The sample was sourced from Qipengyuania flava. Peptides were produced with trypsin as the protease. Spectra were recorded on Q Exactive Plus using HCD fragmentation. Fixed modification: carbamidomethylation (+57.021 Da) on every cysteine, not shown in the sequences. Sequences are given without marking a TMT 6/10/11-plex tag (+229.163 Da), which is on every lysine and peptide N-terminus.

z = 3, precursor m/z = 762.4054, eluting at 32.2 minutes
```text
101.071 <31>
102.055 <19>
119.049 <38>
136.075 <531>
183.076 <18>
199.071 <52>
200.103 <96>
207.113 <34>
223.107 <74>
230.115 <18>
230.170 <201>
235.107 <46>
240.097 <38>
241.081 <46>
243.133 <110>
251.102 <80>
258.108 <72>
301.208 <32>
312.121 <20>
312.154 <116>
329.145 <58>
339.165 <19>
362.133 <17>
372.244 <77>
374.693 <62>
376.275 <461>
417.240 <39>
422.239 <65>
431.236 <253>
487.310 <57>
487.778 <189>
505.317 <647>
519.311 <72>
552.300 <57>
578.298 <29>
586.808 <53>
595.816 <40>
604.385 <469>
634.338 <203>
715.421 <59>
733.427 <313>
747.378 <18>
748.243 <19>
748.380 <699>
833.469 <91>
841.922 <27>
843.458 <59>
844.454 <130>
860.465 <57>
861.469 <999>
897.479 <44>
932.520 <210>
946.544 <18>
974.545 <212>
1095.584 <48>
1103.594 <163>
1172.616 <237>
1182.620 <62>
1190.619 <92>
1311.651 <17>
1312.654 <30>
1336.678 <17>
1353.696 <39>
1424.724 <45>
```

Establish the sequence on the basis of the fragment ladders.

The neutral mass of the precursor (m/z 762.4054, 3+) is 2284.194 Da.

With water plus a proton (19.018) as the starting point, the y ladder from the C-terminus reads:
y1 376.275: +357.257 = K(+229.16)
y2 505.317: +129.042 = E
y3 604.385: +99.068 = V
y4 733.427: +129.042 = E
y6 932.520: +199.093 = perhaps A + Q (order unknown)
y7 1095.584: +163.064 = Y
y8 1182.620: +87.036 = S
y9 1311.651: +129.031 = E
Interval from the last y ion to the full peptide (MH+): 973.55 = a gap (residues unknown)

From the N-terminus, the b series, with one proton (1.007) as its origin:
b1 301.208: +300.201 = A with the terminal +229.16
b2 372.244: +71.036 = A
b3 519.311: +147.067 = F
b4 634.338: +115.027 = D
b5 748.380: +114.042 = N
b6 861.469: +113.089 = L/I
b7 974.545: +113.076 = L/I
b8 1103.594: +129.049 = E
b9 1190.619: +87.025 = S
b10 1353.696: +163.077 = Y
b11 1424.724: +71.028 = A

From b 1424.724, y 733.427 and the neutral mass: 128.06 = Q

The peptide comes out as AAFDNLLESYAQEVEK, calculated mass 2284.199 Da. The steps do not tell L from I, so the letters chosen there are not shown by the ladders.

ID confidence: 99%
Fragment assignments: 101.07 -> imm(Q), 102.06 -> imm(E), 136.08 -> imm(Y), 200.10 -> internal-AQ, 207.11 -> internal-YA-CO, 223.11 -> internal-SY-CO, 230.12 -> internal-QE-CO, 230.17 -> intact tag, 235.11 -> internal-YA, 240.10 -> internal-QE-H2O, 243.13 -> internal-LE, 251.10 -> internal-SY, 258.11 -> internal-QE, 301.21 -> b1, 329.15 -> internal-AQE, 372.24 -> b2, 376.28 -> y1, 422.24 -> y5-H2O 2+, 487.31 -> y2-H2O, 505.32 -> y2, 519.31 -> b3, 604.39 -> y3, 634.34 -> b4, 715.42 -> y4-H2O, 733.43 -> y4, 748.38 -> b5, 833.47 -> a6, 843.46 -> b6-H2O, 861.47 -> b6, 932.52 -> y6, 974.55 -> b7, 1095.58 -> y7, 1103.59 -> b8, 1172.62 -> b9-H2O, 1182.62 -> y8, 1190.62 -> b9, 1311.65 -> y9, 1353.70 -> b10, 1424.72 -> b11